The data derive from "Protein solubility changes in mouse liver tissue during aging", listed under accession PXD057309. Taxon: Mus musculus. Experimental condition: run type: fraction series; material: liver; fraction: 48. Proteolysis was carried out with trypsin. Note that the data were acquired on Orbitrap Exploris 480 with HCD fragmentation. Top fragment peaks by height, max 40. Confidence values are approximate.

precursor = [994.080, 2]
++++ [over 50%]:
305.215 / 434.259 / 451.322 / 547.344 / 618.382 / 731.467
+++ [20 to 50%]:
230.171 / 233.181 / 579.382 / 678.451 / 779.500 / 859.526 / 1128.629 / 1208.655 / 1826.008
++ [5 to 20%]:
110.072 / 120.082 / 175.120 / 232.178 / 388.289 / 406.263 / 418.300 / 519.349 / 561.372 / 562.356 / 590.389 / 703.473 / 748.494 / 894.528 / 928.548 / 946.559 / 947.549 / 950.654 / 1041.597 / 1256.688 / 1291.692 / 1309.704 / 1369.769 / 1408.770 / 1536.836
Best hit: (tmtpro)-ELALQSFDTVQK(tmtpro) (confidence 0.99)
Molecular formula: C77[13C]14H149N17[15N]4O27
Calculated monoisotopic mass: 1986.1283 Da
Share of listed intensity explained: 82%
Cleavages seen: 11 of 11
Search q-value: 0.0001
Protein: ATP-dependent DNA helicase DDX31 (Ddx31, Q6NZQ2)
Taxon: Mus musculus
Measured neutral mass: 1986.145 Da
Peak annotations: [(451.322, "y1"), (579.382, "y2"), (678.451, "y3"), (779.500, "y4"), (894.528, "y5"), (1041.597, "y6"), (1128.629, "y7"), (1256.688, "y8"), (1369.769, "y9"), (434.259, "b1"), (547.344, "b2"), (618.382, "b3"), (731.467, "b4"), (859.526, "b5"), (946.559, "b6"), (1208.655, "b8"), (1309.704, "b9"), (1408.770, "b10"), (1536.836, "b11"), (561.372, "y2-H2O"), (562.356, "y2-NH3"), (928.548, "b6-H2O"), (1291.692, "b9-H2O"), (406.263, "a1"), (519.349, "a2"), (590.389, "a3"), (703.473, "a4"), (120.082, "imm(F)"), (305.215, "tag ion")]